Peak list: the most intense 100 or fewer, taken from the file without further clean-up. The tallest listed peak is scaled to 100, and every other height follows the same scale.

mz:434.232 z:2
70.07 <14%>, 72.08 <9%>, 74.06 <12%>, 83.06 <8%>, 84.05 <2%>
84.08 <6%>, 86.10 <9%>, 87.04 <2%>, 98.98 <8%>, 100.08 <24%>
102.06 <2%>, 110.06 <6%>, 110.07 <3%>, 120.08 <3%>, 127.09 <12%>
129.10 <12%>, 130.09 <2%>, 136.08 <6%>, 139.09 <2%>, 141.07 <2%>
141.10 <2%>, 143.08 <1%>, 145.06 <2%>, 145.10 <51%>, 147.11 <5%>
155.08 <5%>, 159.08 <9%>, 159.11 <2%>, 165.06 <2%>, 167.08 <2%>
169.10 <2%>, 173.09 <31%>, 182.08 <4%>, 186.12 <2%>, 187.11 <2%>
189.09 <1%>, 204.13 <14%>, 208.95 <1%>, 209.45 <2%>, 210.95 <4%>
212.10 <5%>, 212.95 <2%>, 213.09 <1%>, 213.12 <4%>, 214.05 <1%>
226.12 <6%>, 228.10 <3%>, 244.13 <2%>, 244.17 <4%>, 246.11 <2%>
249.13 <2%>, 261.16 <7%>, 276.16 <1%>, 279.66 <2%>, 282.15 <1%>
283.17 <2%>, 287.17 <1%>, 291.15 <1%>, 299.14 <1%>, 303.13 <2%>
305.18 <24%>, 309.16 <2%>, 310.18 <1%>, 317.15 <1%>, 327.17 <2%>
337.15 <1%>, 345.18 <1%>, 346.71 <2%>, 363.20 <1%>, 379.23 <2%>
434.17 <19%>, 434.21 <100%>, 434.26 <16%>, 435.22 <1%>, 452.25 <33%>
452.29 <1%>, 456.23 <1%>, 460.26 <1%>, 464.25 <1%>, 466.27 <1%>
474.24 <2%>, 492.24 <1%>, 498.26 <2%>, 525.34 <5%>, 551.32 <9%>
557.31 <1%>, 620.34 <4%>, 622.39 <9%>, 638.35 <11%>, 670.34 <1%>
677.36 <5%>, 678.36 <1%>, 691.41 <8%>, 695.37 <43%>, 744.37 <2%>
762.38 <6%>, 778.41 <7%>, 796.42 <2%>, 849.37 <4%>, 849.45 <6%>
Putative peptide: ATGSVFTGK
Confidence: firm
Next best: nothing close
Mods: none
Elemental formula: C38H62N10O13
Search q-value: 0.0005
Protein: Trans-3-hydroxy-L-proline dehydratase (L3HYPDH, Q96EM0)
Protein positions: 302-310
Organism: Homo sapiens
Order not shown by the fragments: none
Fragment assignments: 147.11 y1, 204.13 y2, 305.18 y3, 452.25 y4, 551.32 y5, 276.16 y5^2, 638.35 y6, 695.37 y7, 796.42 y8, 173.09 b2, 317.15 b4, 129.10 y1-H2O, 130.09 y1-NH3, 186.12 y2-H2O, 187.11 y2-NH3, 287.17 y3-H2O, 620.34 y6-H2O, 677.36 y7-H2O, 778.41 y8-H2O, 155.08 b2-H2O, 212.10 b3-H2O, 299.14 b4-H2O, 145.10 a2, 141.07 internal-TG-H2O, 145.06 internal-GS, 159.08 internal-TG, 226.12 internal-GSV-H2O, 228.10 internal-TGS-H2O, 244.13 internal-GSV, 246.11 internal-TGS, 249.13 internal-FT, 345.18 internal-TGSV, 72.08 imm(V), 74.06 imm(T), 84.08 imm(K-NH3), 120.08 imm(F), 678.36 y7-H2O iso1

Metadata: Species sampled: Homo sapiens. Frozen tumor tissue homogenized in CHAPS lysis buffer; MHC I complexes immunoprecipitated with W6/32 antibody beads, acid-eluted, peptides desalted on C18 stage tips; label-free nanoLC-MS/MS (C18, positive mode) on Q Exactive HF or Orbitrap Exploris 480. Recorded for this sample: material: lung tumor tissue; clinical group: non-small cell lung carcinoma; extract: MHC class I immunoprecipitation (W6/32), eluted peptides. Measurement was carried out with no protease digestion.